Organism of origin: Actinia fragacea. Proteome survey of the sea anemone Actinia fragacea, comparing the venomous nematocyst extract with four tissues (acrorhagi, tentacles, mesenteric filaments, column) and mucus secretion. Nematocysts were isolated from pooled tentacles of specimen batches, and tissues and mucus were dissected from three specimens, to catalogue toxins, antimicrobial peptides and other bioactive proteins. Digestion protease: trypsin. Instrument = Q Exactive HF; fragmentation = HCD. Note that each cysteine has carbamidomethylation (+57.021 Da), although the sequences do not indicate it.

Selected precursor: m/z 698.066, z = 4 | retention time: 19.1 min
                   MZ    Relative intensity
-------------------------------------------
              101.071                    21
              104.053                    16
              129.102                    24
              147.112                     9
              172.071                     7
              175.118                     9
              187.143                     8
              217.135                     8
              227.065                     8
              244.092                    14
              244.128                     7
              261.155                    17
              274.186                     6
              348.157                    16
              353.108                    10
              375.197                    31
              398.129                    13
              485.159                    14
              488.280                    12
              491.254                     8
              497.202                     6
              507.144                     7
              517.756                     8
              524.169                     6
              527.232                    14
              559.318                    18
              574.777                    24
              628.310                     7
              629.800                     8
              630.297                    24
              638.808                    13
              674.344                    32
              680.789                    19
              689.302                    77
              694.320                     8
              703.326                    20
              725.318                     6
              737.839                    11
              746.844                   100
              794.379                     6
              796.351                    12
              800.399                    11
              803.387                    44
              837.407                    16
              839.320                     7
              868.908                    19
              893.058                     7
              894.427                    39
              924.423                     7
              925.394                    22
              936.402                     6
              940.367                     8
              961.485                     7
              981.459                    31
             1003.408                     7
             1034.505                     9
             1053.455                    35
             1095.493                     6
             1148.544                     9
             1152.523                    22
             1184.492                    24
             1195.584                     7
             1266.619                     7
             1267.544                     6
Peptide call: ITSDHGNAEQMISEQGGPHTAHTTNR - very strong
Modified residues: none; Bonds covered: 14 of 25; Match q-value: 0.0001; Order not shown by the fragments: I1-N7, P18-H19, T20-A21, T23-N25
Assignments:
175.118	y1
491.254	y4
628.310	y5
800.399	y7
1034.505	y9
517.756	y9++
1148.544	y11
574.777	y11++
638.808	y12++
703.326	y13++
746.844	y14++
803.387	y15++
868.908	y16++
725.318	b7
796.351	b8
925.394	b9
1053.455	b10
527.232	b10++
1184.492	b11
629.800	y12-H2O++
630.297	y12-NH3++
694.320	y13-H2O++
737.839	y14-H2O++
794.379	y15-H2O++
924.423	y17-NH3++
187.143	a2
172.071	int GN
101.071	imm. Q
104.053	imm. M